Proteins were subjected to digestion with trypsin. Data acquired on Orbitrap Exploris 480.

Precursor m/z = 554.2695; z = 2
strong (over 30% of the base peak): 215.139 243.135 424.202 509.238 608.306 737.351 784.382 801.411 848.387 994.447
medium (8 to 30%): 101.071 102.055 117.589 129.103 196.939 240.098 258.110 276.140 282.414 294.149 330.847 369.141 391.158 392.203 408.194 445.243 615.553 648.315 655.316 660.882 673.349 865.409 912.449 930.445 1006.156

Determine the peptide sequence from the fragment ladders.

The precursor appears at m/z 554.2695 with charge 2+; its neutral mass is 1106.524 Da.

y series | from C-terminus | start H2O + H+ (19.018):
y2 294.149: +275.131 = a gap consistent with F + Q, or K + M(+15.99)
y3 408.194: +114.045 = N
y4 509.238: +101.044 = T
y5 608.306: +99.068 = V
y6 737.351: +129.045 = E
y7 865.409: +128.058 = Q
y8 994.447: +129.038 = E
Going from the last y ion to the whole peptide (MH+): 113.08 = L/I

Together the steps give LEQEVTN[275.131], with each open stretch written as its mass. L is written for L/I.

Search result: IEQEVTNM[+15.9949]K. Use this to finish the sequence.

The gap of 275.131 is M[+15.9949]K, calculated 275.130.
Whole peptide: calculated 1106.528 Da, measured 1106.524.

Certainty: 99%
Marked peaks: 101.071 [Q immonium], 102.055 [E immonium], 129.103 [y1-H2O], 215.139 [a2], 240.098 [int. EQ-H2O], 243.135 [b2], 258.110 [int. EQ], 276.140 [y2-H2O], 294.149 [y2], 408.194 [y3], 424.202 [y7-H2O++], 445.243 [y4-CH4SO], 509.238 [y4], 608.306 [y5], 673.349 [y6-CH4SO], 737.351 [y6], 801.411 [y7-CH4SO], 848.387 [y7-NH3], 865.409 [y7], 994.447 [y8]